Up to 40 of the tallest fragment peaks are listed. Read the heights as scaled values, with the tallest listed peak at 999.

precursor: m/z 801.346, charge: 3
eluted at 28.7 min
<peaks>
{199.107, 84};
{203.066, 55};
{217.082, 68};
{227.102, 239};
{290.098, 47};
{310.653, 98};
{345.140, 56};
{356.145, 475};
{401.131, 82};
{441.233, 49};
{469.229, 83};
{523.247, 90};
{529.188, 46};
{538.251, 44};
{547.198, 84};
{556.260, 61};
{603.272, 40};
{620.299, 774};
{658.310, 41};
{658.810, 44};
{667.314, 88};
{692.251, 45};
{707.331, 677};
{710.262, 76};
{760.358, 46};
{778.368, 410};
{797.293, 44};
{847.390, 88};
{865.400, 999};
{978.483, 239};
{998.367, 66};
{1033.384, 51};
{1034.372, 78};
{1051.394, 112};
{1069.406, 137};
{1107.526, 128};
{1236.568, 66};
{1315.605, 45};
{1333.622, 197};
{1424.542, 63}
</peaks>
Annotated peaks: [(523.247, "y5"), (620.299, "y6"), (310.653, "y6 2+"), (707.331, "y7"), (778.368, "y8"), (865.400, "y9"), (978.483, "y10"), (1107.526, "y11"), (1236.568, "y12"), (1333.622, "y13"), (667.314, "y13 2+"), (203.066, "b2"), (290.098, "b3"), (547.198, "b5"), (710.262, "b6"), (797.293, "b7"), (998.367, "b9"), (1069.406, "b10"), (1424.542, "b13"), (603.272, "y6-NH3"), (760.358, "y8-H2O"), (847.390, "y9-H2O"), (1315.605, "y13-H2O"), (658.310, "y13-H2O 2+"), (401.131, "b4-H2O"), (529.188, "b5-H2O"), (692.251, "b6-H2O"), (1051.394, "b10-H2O"), (199.107, "internal PE-CO"), (217.082, "internal SE"), (227.102, "internal PE"), (345.140, "internal SEQ"), (356.145, "internal PEE"), (469.229, "internal PEEI"), (556.260, "internal PEEIS"), (658.810, "y13-H2O 2+ iso1")]
First choice: SDSEQYSNSAPEEISASPSSSSR
Probability: 99%
Matched intensity: 96% | Cleavages seen: 15 of 22 | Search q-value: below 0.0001 | Protein: Mitochondrial inner membrane protein oxa1-like protein (CTHT_0069130, G0SH89) | Organism: Chaetomium thermophilum | Precursor neutral mass: 2401.016 Da

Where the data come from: This sample is of Thermochaetoides thermophila origin. Proteolysis was carried out with trypsin. The peptide ions were fragmented by HCD; the mass spectrometer was Orbitrap Fusion Lumos.